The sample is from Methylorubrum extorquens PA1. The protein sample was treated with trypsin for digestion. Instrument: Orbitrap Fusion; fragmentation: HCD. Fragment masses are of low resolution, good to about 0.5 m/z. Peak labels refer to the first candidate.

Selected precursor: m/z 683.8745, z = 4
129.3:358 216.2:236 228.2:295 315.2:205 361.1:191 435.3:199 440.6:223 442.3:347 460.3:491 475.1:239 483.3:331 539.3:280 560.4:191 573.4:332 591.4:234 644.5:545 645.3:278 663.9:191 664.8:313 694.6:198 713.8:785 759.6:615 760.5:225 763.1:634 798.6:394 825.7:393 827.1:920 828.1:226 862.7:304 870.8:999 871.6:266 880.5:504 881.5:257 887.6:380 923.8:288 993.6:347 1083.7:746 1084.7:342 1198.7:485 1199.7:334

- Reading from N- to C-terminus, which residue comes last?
  Arginine, R.

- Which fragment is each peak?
  442.3 → y3-H2O
460.3 → y3
560.4 → b12-H2O++
573.4 → y4
644.5 → y5
645.3 → y5 isotope
663.9 → y11++
759.6 → y6
760.5 → y6 isotope
763.1 → y13++
798.6 → y14++
825.7 → b17++
827.1 → y15++
870.8 → y16++
880.5 → b9
881.5 → b9 isotope
887.6 → y7
923.8 → b19++
993.6 → b10
1083.7 → y9
1084.7 → y9 isotope
1198.7 → y10
1199.7 → y10 isotope

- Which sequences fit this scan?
  LSAHDLVSGISGAVVKDPVQDAIVWR
Certainty: 99%

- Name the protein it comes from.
  ATPase (BK022_25865, A0A1S1NZU5), residues 317 to 342; the same sequence is also encoded elsewhere (other genes: 1).